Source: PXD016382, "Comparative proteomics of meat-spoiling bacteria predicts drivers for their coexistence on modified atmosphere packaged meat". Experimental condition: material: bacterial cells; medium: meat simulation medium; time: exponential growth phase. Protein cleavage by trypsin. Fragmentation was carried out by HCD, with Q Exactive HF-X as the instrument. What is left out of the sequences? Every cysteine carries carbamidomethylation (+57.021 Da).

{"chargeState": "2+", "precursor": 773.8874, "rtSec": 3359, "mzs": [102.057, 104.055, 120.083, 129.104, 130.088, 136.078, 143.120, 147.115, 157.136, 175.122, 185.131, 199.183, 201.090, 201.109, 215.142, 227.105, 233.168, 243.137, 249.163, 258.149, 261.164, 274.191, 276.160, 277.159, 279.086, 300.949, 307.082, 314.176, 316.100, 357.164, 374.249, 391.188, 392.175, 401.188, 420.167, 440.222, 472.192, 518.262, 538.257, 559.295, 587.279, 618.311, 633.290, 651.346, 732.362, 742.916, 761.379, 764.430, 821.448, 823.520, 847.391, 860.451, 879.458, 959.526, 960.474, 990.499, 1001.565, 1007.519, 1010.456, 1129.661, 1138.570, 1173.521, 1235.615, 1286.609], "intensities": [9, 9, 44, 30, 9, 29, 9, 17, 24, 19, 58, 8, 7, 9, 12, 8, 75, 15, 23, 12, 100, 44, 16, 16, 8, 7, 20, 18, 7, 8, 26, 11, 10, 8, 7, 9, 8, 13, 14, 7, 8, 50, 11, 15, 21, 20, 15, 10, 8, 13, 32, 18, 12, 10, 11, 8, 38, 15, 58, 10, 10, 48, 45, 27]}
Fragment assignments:
102.057 → imm E
120.083 → imm F
136.078 → imm Y
175.122 → y1
233.168 → a2
249.163 → int LY-CO
261.164 → b2
274.191 → y2
277.159 → int LY
374.249 → b3
440.222 → int LYY
518.262 → y4
633.290 → y5
732.362 → y6
847.391 → y7
1010.456 → y8
1173.521 → y9
1286.609 → y10
Likeliest peptide: FLLYYDVDEDVR
ID confidence: confident
Modifications: none
Molecular formula: C72H103N15O23
Calculated monoisotopic mass: 1545.7351 Da
Source protein: Tagatose 1,6-diphosphate aldolase (lacD, A0A1D2LMW7)
Position in protein: 122-133
Organism: Brochothrix thermosphacta
Neutral mass: 1545.760 Da
Residues whose order the peaks leave open: F1-L2, E9-D10